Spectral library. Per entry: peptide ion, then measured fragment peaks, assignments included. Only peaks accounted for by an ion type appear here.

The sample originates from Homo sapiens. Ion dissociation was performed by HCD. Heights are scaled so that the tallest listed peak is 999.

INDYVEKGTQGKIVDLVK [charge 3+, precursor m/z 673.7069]
```text
129.102; 259 [y1-H2O]
130.086; 109 [y1-NH3]
136.075; 151 [imm(Y)]
147.112; 307 [y1]
200.139; 123 [a2]
211.107; 115 [b2-NH3]
228.133; 262 [b2]
230.076; 120 [int(ND)]
246.181; 97 [y2]
279.097; 80 [int(DY)]
343.160; 380 [b3]
359.264; 178 [y3]
393.138; 155 [int(NDY)]
573.360; 118 [y5]
579.345; 88 [y11++]
636.013; 324 [y17+++]
643.394; 216 [y12++]
668.033; 156 [p-NH3+++]
686.443; 135 [y6]
707.915; 348 [y13++]
757.447; 455 [y14++]
830.924; 99 [b15++]
831.428; 124 [b15++ isotope]
838.979; 391 [y15++]
871.560; 131 [y8]
887.978; 135 [y16-NH3++]
896.493; 852 [y16++]
945.001; 251 [y17-NH3++]
953.513; 999 [y17++]
1157.684; 221 [y11]
1285.771; 92 [y12]
```
Confidence in the match: 99%

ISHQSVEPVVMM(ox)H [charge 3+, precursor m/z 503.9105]
```text
110.071; 492 [imm(H)]
156.076; 988 [y1]
169.133; 892 [int(PV-CO)]
197.128; 529 [int(PV)]
225.098; 225 [int(SH)]
227.102; 374 [int(EP)]
239.114; 346 [y2-CH4SO]
266.124; 222 [int(HQ)]
285.101; 247 [y2-H2O]
296.196; 132 [int(PVV)]
303.111; 520 [y2]
333.176; 138 [y6-CH4SO++]
338.182; 144 [b3]
353.156; 273 [int(SHQ)]
365.173; 454 [y6++]
370.152; 239 [y3-CH4SO]
378.152; 143 [int(VMM(ox))]
434.153; 420 [y3]
466.238; 233 [b4]
469.222; 403 [y4-CH4SO]
533.220; 999 [y4]
535.262; 141 [b5-H2O]
553.274; 243 [b5]
568.290; 192 [y5-CH4SO]
632.288; 248 [y5]
634.332; 362 [b6-H2O]
652.337; 255 [b6]
665.344; 222 [y6-CH4SO]
729.340; 380 [y6]
781.380; 252 [b7]
```
Confidence in the match: 98%

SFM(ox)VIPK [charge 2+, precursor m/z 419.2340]
```text
120.082; 175 [imm(F)]
129.103; 123 [y1-H2O]
130.088; 47 [y1-NH3]
147.114; 118 [y1]
207.115; 999 [a2]
219.117; 85 [int(M(ox)V-CO)]
226.157; 147 [y2-H2O]
235.109; 107 [b2]
244.168; 913 [y2]
247.113; 140 [int(M(ox)V)]
295.114; 51 [int(FM(ox))]
343.719; 55 [y6-CH4SO++]
357.252; 112 [y3]
360.198; 233 [int(M(ox)VI)]
375.719; 55 [y6++]
382.146; 228 [b3]
387.234; 57 [p-CH4SO++]
394.183; 46 [int(FM(ox)V)]
453.220; 24 [a4]
456.322; 88 [y4]
481.215; 84 [b4]
530.302; 35 [b5-CH4SO]
539.360; 168 [y5-CH4SO]
603.358; 324 [y5]
```
Confidence in the match: 99%

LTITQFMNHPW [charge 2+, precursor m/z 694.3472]
```text
187.145; 656 [a2]
197.130; 348 [b2-H2O]
215.140; 717 [b2]
230.115; 186 [int(TQ)]
235.121; 59 [int(HP)]
252.110; 67 [int(NH)]
302.152; 796 [y2]
310.215; 469 [b3-H2O]
411.263; 58 [b4-H2O]
421.201; 74 [y3-H2O]
429.275; 187 [b4]
439.212; 194 [y3]
530.221; 239 [int(FMNH)]
530.740; 72 [y8++]
553.255; 242 [y4]
684.299; 400 [y5]
831.363; 621 [y6]
942.403; 330 [y7-NH3]
959.428; 379 [y7]
1043.441; 77 [y8-NH3]
1060.472; 999 [y8]
1173.553; 276 [y9]
```
Confidence in the match: 99%

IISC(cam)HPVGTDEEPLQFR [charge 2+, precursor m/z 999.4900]
```text
110.072; 712 [imm(H)]
133.043; 69 [imm(C(cam))]
175.119; 167 [y1]
199.180; 208 [a2]
227.175; 197 [b2]
235.119; 123 [int(HP)]
270.102; 85 [int(C(cam)H-CO)]
298.096; 124 [int(C(cam)H)]
322.187; 63 [y2]
339.202; 88 [int(PLQ)]
385.129; 173 [int(SC(cam)H)]
498.213; 91 [int(ISC(cam)H)]
583.302; 395 [a5]
611.297; 204 [b5]
643.355; 87 [y5-NH3]
660.382; 509 [y5]
694.346; 78 [y12++]
753.869; 138 [y13-H2O++]
789.426; 145 [y6]
918.467; 322 [y7]
1033.495; 82 [y8]
1134.540; 82 [y9]
1191.563; 347 [y10]
1290.633; 140 [y11]
1369.677; 69 [y12-H2O]
1370.662; 74 [y12-NH3]
1387.685; 999 [y12]
```
Confidence in the match: 99%

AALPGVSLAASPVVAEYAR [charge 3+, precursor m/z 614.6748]
```text
115.086; 78 [a2]
143.081; 179 [b2]
155.081; 138 [int(PG)]
169.133; 271 [int(PV-CO)]
175.118; 100 [y1]
197.128; 179 [int(PV)]
211.143; 139 [int(LP)]
254.149; 196 [int(PGV)]
256.165; 159 [b3]
341.181; 131 [int(PGVS)]
409.217; 246 [y3]
452.747; 317 [y8++]
454.266; 112 [int(PGVSL)]
509.307; 104 [b6]
525.302; 186 [int(PGVSLA)]
538.261; 344 [y4]
578.327; 82 [b7-H2O]
596.340; 206 [b7]
609.297; 899 [y5]
708.365; 999 [y6]
784.920; 75 [y16-H2O++]
793.923; 130 [y16++]
807.431; 283 [y7]
904.487; 876 [y8]
920.511; 74 [b11-H2O]
991.520; 283 [y9]
1062.555; 305 [y10]
1133.595; 261 [y11]
1333.714; 85 [y13]
```
Confidence in the match: 99%